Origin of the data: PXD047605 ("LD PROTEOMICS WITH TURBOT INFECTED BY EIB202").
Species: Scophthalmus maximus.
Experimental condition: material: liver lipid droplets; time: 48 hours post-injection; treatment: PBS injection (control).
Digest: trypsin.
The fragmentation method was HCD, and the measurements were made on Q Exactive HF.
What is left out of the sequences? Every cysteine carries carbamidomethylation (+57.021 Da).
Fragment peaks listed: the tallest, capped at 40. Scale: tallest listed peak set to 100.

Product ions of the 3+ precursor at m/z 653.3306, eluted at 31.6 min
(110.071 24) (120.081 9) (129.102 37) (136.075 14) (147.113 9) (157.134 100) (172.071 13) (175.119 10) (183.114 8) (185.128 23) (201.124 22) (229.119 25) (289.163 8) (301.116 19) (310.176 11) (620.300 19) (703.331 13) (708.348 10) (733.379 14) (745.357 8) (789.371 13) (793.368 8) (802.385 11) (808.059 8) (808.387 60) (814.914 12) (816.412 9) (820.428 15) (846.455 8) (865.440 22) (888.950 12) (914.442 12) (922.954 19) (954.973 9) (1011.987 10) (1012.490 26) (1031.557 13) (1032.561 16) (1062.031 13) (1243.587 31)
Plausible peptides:
1. LDTSGLKPSNELYTEYK, confident
Modified residues: none; Formula: C87H136N20O31; Precursor error: +1.0 ppm; Matched intensity: 33%; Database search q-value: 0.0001; Neutral mass: 1956.970 Da; Order not fixed by the main ion series: S4-K7, P8-E11, Y13-E15
Peaks accounted for:
- y1-H2O, 129.102
- y10, 1243.587
- b2, 229.119
- a2, 201.124
- y15++, 865.440
- y16++, 922.954
- imm Y, 136.075
- y5, 703.331
- y16-NH3++, 914.442
- y14++, 814.914
- y2, 310.176
- y1, 147.113
- y6, 816.412